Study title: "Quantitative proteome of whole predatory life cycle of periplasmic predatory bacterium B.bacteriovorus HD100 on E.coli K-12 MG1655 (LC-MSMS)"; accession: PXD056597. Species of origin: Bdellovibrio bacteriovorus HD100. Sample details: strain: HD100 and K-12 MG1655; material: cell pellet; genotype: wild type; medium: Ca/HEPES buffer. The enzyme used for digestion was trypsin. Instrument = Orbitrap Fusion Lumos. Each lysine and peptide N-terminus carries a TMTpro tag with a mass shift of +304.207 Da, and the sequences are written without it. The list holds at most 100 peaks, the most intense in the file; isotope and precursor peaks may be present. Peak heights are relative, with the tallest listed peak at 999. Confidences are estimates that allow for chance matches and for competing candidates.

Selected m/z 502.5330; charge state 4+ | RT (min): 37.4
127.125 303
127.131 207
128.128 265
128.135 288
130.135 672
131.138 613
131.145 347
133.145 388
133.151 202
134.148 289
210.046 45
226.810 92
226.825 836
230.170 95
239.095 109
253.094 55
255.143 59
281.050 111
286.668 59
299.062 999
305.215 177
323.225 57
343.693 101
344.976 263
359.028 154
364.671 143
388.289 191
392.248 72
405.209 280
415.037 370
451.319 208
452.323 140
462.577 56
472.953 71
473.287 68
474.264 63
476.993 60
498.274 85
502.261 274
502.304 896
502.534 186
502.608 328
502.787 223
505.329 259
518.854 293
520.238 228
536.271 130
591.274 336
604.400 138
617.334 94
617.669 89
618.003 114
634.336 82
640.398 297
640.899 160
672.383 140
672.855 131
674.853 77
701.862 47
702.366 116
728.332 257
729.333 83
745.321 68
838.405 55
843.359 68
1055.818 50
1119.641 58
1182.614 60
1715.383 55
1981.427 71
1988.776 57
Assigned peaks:
y3	405.209
y4	520.238
y5	591.274
y6	728.332
y6^2	364.671
y7	843.359
y9^2	702.366
b1	392.248
b2	505.329
b3	604.400
b4^2	518.854
b6^2	640.398
b7^3	472.953
prec-17^4	498.274
prec^4	502.534
whole tag	305.215
tag reporter	127.125
tag reporter	127.131
tag reporter	128.128
tag reporter	128.135
tag reporter	130.135
tag reporter	131.138
tag reporter	131.145
tag reporter	133.145
tag reporter	133.151
tag reporter	134.148
b7^3 M+1	473.287
prec^4 M+1	502.787
b6^2 M+1	640.899
y6 M+1	729.333
Peptide candidates:
- SLVKQDHADTER (0.99)
Modified residues: only the fixed ones
Elemental formula: C73[13C]14H145N21[15N]4O28
Matched intensity: 50%
Bond coverage: 9 of 11
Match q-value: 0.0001
Source protein: diguanylate cyclase (Bd1434, Q6MN29)
Location: 109-120
Order not shown by the fragments: T10-R12